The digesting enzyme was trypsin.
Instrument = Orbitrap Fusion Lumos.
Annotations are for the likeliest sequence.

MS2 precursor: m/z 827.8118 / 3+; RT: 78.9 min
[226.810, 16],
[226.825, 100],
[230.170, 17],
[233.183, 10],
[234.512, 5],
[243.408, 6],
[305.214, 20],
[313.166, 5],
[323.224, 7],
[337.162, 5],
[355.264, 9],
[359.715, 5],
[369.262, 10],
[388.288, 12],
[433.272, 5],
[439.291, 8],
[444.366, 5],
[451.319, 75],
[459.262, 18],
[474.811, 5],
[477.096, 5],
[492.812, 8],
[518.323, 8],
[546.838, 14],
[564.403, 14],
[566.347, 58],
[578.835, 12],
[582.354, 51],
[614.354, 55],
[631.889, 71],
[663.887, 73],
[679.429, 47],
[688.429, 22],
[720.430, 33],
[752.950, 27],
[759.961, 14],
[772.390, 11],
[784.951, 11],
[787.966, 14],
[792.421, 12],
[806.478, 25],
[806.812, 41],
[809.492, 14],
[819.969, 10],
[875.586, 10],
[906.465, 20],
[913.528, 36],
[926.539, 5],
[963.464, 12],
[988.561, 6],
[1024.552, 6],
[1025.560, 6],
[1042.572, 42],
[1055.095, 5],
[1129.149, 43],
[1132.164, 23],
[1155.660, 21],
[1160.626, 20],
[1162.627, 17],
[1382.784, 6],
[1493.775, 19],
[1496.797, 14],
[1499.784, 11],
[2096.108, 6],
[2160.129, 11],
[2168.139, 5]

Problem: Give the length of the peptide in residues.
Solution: Number of residues: 15.

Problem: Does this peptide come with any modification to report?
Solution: Yes, record a TMTpro tag on the N-terminus, a TMTpro tag on K1, oxidation on M3 and a TMTpro tag on K15.

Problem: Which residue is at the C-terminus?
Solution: The residue is lysine (K).

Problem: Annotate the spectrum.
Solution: 451.319 (y1) | 566.347 (y2) | 679.429 (y3) | 913.528 (y5) | 1042.572 (y6) | 1155.660 (y7) | 1382.784 (y10) | 369.262 (b1 2+) | 578.835 (b6 2+) | 614.354 (b7 2+) | 663.887 (b8 2+) | 720.430 (b9 2+) | 784.951 (b10 2+) | 806.478 (p-CH4SO 3+) | 305.214 (tag ion) | 806.812 (p-CH4SO 3+ 13C)

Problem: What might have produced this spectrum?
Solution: [TMTpro]-K[TMTpro]GM[Oxidation]ASGAVIESFLDK[TMTpro]
How sure: 99%
Other possibilities: none close

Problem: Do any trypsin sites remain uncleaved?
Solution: 1, after K1.

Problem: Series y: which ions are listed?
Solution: y1, y2, y3, y5, y6, y7 and y10.